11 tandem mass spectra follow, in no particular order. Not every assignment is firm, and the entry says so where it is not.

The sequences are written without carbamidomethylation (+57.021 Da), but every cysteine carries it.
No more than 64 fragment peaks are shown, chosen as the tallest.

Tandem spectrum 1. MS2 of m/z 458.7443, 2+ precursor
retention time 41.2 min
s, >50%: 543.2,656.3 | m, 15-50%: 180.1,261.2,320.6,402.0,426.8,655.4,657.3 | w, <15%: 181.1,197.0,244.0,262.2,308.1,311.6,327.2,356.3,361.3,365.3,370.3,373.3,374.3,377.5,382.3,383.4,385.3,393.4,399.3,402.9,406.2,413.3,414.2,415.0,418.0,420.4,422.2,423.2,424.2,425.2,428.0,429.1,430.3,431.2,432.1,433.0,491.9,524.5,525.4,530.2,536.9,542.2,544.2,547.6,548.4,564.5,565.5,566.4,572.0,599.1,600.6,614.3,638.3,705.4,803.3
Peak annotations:
656.3: y6
543.2: y5
261.2: b2
657.3: y6 13C
544.2: y5 13C
327.2: y3
374.3: b3
525.4: y5-18
393.4: y7-18(2+)
638.3: y6-18
356.3: b3-18
Top candidate: LM[+15.9949]ITDAAR[+10.0083] (confidence 98%)
Intensity explained: 38%
Source protein: Microtubule-associated protein 1B (MAP1B, P46821)
Position in protein: 126-133

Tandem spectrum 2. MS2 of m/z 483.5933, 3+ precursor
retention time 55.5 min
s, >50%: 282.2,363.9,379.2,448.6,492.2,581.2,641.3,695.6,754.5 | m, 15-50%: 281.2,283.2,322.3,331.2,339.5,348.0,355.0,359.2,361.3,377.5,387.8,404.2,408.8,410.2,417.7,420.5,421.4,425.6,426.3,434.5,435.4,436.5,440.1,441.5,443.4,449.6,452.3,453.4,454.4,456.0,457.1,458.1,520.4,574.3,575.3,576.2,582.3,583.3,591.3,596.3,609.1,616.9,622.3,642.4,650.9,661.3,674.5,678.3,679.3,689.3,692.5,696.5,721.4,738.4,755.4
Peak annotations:
641.3: b5
581.2: y5
282.2: y2
492.2: b8(2+)
754.5: b6
410.2: y3
642.4: b5 13C
755.4: b6 13C
520.4: b9(2+)
Top candidate: FK[+8.0142]EDLLNNGQPR[+10.0083] (confidence 99%)
Intensity explained: 22%
Source protein: Palladin (PALLD, Q8WX93)
Position in protein: 914-925

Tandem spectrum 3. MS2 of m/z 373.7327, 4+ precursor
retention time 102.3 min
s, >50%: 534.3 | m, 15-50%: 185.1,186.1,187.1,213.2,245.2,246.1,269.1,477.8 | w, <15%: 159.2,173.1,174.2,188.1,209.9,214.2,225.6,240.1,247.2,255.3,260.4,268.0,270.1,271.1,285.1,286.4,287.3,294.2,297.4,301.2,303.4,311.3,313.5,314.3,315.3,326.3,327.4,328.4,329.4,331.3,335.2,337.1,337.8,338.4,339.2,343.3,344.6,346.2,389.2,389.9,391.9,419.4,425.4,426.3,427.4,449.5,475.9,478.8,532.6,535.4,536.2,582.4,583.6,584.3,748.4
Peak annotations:
534.3: y9(2+)
477.8: y8(2+)
185.1: y1
213.2: b2
584.3: y10(2+)
391.9: y6(2+)
425.4: b4
419.4: y3
326.3: b3
Top candidate: LVLVLGDLHIPHR[+10.0083] (confidence 99%)
Intensity explained: 35%
Source protein: Vacuolar protein sorting-associated protein 29 (VPS29, Q9UBQ0)
Position in protein: 2-14

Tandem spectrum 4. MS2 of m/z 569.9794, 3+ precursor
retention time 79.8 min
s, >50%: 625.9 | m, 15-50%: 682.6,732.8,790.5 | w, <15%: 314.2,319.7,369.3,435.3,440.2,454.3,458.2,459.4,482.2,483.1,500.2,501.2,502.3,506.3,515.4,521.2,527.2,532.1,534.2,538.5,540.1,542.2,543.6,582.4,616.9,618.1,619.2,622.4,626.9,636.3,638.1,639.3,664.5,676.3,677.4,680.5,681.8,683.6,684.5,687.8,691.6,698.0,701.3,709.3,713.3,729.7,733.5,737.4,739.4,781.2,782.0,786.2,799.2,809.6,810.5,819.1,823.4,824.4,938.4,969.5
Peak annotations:
625.9: y11(2+)
682.6: y12(2+)
790.5: y14(2+)
732.8: y13(2+) or y6
582.4: y10(2+)
483.1: y13-18(3+)
458.2: b5
506.3: y4
435.3: y3
Top candidate: AGDTLSGTCLLIANK[+8.0142]R[+10.0083] (confidence 99%)
Intensity explained: 41%
Source protein: Histone-arginine methyltransferase CARM1 (CARM1, Q86X55)
Position in protein: 430-445

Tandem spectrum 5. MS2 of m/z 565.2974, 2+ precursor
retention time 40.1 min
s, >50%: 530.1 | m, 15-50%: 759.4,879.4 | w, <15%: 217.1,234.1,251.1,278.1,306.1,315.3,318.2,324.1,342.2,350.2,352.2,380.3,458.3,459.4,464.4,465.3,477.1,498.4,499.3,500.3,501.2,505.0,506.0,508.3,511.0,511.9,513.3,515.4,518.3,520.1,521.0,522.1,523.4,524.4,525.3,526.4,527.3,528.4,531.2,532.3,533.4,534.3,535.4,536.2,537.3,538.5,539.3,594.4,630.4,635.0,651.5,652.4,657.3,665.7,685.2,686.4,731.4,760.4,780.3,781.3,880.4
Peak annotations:
879.4: y7
780.3: y6
536.2: y4
880.4: y7 13C
781.3: y6 13C
537.3: y4 13C
251.1: b2
318.2: y2
234.1: b2-17
465.3: y3
594.4: b5
350.2: b3
Top candidate: NK[+8.0142]VEDAFYK[+8.0142] (confidence 90%)
Intensity explained: 20%
Source protein: Mitochondrial transcription rescue factor 1 (MTRES1, Q9P0P8)
Position in protein: 157-165

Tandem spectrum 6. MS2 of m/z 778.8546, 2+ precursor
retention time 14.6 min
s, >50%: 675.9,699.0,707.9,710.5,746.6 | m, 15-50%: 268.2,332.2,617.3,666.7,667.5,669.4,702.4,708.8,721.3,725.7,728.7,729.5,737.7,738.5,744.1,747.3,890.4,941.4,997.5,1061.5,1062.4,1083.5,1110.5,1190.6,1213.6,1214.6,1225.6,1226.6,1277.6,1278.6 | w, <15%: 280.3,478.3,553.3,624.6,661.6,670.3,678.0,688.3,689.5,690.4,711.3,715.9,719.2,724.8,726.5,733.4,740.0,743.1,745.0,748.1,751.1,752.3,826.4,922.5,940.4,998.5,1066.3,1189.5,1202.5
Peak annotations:
707.9: y13(2+)
1061.5: y10
1225.6: b13
1277.6: y12
332.2: y2
997.5: b11
1190.6: y11
617.3: y5
890.4: y8
1062.4: y10 13C
1110.5: b12
1226.6: b13 13C
688.3: y6
998.5: b11 13C
553.3: b6
940.4: b10
280.3: b3
478.3: b5-18
Top candidate: AAHSEGNTTAGLDM[+15.9949]R[+10.0083] (confidence 99%)
Intensity explained: 29%
Source protein: T-complex protein 1 subunit beta (CCT2, P78371)
Position in protein: 467-481

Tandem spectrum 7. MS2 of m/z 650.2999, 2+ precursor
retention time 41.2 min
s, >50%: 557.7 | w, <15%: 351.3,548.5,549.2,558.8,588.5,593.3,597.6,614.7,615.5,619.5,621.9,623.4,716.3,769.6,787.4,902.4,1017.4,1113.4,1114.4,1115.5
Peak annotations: nothing assigned
Top candidate: no confident match

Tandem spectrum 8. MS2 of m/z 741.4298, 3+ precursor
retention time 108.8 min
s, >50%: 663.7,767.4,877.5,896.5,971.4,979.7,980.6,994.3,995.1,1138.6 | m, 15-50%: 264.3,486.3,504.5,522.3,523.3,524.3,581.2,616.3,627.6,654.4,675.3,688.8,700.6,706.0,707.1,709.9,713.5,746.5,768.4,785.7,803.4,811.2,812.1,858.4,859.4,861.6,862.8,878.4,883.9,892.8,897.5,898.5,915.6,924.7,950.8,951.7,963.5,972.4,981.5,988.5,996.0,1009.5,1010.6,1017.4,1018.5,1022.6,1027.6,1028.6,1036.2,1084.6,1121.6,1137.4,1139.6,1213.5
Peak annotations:
994.3: y16(2+)
979.7: b16(2+)
663.7: b11(2+) or y16(3+)
1138.6: y9
767.4: y6
877.5: y14(2+)
971.4: b8
896.5: y7
1009.5: y8
972.4: b8 13C
654.4: y5
950.8: y15(2+)
522.3: y4
1084.6: b9
1027.6: b17-18(2+)
1010.6: y8 13C
1139.6: y9 13C
915.6: b15(2+)
1213.5: b10
768.4: y6 13C
858.4: b7
264.3: y2
486.3: b8(2+)
897.5: y7 13C
1121.6: y9-17
Top candidate: AYSFK[+4.0251]EQIIELELK[+4.0251]EEIK[+4.0251] (confidence 99%)
Intensity explained: 47%
Source protein: Stalled ribosome sensor GCN1 (GCN1, Q92616)
Position in protein: 798-815

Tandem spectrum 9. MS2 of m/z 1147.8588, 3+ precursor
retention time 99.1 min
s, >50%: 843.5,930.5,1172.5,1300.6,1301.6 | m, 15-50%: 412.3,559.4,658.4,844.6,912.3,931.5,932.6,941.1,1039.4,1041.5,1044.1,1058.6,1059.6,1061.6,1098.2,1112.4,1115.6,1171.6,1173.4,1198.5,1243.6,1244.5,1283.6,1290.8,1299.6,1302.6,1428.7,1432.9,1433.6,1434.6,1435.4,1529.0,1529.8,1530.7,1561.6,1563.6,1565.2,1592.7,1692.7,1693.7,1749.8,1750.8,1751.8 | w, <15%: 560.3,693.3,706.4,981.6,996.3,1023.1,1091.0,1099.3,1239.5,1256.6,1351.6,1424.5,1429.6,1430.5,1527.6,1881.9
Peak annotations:
1300.6: y13
930.5: y9
1172.5: y11
1301.6: y13 13C
843.5: y8
1529.8: y15
844.6: y8 13C
931.5: y9 13C
1058.6: y10
941.1: y18(2+)
1433.6: b13
1561.6: b14
1530.7: y15 13C
1173.4: y11 13C
1283.6: y13-17
1243.6: y12
559.4: y5
1041.5: y10-17
912.3: b8
1749.8: y17 or b16
1692.7: b15
412.3: y4
1428.7: y14
1061.6: y20(2+)
1693.7: b15 13C
1059.6: y10 13C
658.4: y6
1429.6: y14 13C
1091.0: b20-18(2+)
1256.6: b23(2+) or y24-18(2+)
Top candidate: LGTDK[+8.0142]CDNSSM[+15.9949]SLQMGYTQGANQSGQVFGLGR[+10.0083] (confidence 98%)
Intensity explained: 62%
Source protein: Calponin-2 (CNN2, Q99439)
Position in protein: 235-266

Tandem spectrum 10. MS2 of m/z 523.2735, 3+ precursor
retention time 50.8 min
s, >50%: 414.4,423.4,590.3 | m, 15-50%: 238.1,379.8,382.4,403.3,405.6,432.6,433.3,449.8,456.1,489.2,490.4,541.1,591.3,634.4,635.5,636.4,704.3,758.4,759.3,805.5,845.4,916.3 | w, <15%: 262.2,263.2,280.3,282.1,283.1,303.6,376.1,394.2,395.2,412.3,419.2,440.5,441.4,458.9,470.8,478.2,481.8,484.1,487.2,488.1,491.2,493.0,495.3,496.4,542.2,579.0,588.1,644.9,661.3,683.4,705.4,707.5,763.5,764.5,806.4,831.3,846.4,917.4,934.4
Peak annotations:
634.4: b6
382.4: b7(2+)
541.1: y4
805.5: y6
704.3: y5
403.3: y6(2+)
644.9: y11(2+)
263.2: b2-17
280.3: b2
763.5: b7
705.4: y5 13C
394.2: y3-18 or y6-18(2+)
412.3: y3
934.4: y7
707.5: b12(2+)
579.0: b10(2+)
542.2: y4 13C
806.4: y6 13C
262.2: b2-18
588.1: y10-17(2+)
Top candidate: LR[+10.0083]PGSIETYEQEK[+8.0142] (confidence 99%)
Intensity explained: 27%
Source protein: Dual specificity protein phosphatase 23 (DUSP23, Q9BVJ7)
Position in protein: 128-140

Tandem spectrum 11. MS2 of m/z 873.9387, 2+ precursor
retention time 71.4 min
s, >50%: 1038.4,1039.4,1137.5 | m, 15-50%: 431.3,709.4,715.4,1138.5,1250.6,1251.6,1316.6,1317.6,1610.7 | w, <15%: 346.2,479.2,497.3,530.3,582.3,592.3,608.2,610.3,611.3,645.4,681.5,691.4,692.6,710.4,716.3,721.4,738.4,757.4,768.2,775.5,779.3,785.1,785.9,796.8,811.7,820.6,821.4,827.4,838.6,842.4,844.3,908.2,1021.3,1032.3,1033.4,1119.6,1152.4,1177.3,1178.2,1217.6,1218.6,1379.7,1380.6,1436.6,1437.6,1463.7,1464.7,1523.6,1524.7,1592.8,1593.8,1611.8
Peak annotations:
1038.4: y8
1137.5: y9
1039.4: y8 13C
1138.5: y9 13C
709.4: b7
715.4: y6
1250.6: y10
1610.7: y14
1316.6: b12
1251.6: y10 13C
1317.6: b12 13C
431.3: y3
610.3: b6
1611.8: y14 13C
691.4: b7-18
530.3: y4
1217.6: b11
1523.6: y13
1592.8: b14
710.4: b7 13C
1463.7: b13
1593.8: b14 13C
592.3: b6-18
479.2: b5-18
1119.6: y9-18
1524.7: y13 13C
1218.6: b11 13C
1436.6: y12
582.3: a6
1464.7: b13 13C
1379.7: y11
716.3: y6 13C
611.3: b6 13C
497.3: b5
Top candidate: K[+8.0142]SSGEIVYCGQVFEK[+8.0142] (confidence 99%)
Intensity explained: 76%
Source protein: Large ribosomal subunit protein eL20 (RPL18A, Q02543)
Position in protein: 56-70

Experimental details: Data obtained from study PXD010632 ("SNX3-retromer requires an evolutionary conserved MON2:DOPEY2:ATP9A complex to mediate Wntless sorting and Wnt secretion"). Material from Homo sapiens was analysed. The sample: strain: RPE-1; material: cell lysate; extract: GFP nanotrap immunoprecipitation; silac channels: GFP (light), GFP-SNX3 (medium), GFP-SNX12 (heavy). Proteolysis was carried out with trypsin. The instrument was LTQ Orbitrap Velos, and the fragmentation method was CID. Fragments were measured at unit resolution, so match them within 0.5 m/z.